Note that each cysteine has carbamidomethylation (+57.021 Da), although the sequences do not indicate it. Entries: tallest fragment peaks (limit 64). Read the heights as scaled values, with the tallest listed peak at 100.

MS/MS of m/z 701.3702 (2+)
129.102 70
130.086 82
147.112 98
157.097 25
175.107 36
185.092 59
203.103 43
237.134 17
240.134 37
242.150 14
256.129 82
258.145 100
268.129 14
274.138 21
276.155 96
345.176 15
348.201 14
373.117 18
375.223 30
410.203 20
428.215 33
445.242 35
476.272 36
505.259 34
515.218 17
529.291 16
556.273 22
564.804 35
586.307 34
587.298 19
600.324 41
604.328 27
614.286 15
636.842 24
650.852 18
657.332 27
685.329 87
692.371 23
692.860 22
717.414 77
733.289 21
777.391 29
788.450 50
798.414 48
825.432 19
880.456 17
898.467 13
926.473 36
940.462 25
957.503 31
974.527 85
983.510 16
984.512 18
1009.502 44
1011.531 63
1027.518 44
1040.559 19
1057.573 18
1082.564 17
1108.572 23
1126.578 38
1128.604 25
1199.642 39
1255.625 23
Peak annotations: 258.15: b3; 147.11: y1; 276.16: y2; 130.09: y1-NH3; 129.10: y1-H2O; 1027.52: b9; 1009.50: b9-H2O; 1126.58: b10; 240.13: b3-H2O; 428.22: int. AVEQ; 375.22: y3; 1255.63: b11; 692.37: precursor-H2O^2; 1108.57: b10-H2O; 692.86: precursor-NH3^2
Suggested sequence: SAVEQWLVNVEK
Assignment confidence: fairly confident
Close rivals: none found
PTMs: none | Elemental formula: C63H100N16O20 | Matched intensity: 33% | Backbone bonds with an ion: 4 of 11 | Observed mass: 1400.726 Da

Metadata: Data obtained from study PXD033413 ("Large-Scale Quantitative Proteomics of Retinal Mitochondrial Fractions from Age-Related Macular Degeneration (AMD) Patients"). Species sampled: Homo sapiens. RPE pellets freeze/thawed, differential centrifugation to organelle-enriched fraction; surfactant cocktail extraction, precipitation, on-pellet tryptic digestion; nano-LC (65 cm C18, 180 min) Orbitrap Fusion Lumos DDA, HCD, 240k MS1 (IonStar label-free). Digestion: trypsin. Acquisition instrument: Orbitrap Fusion Lumos.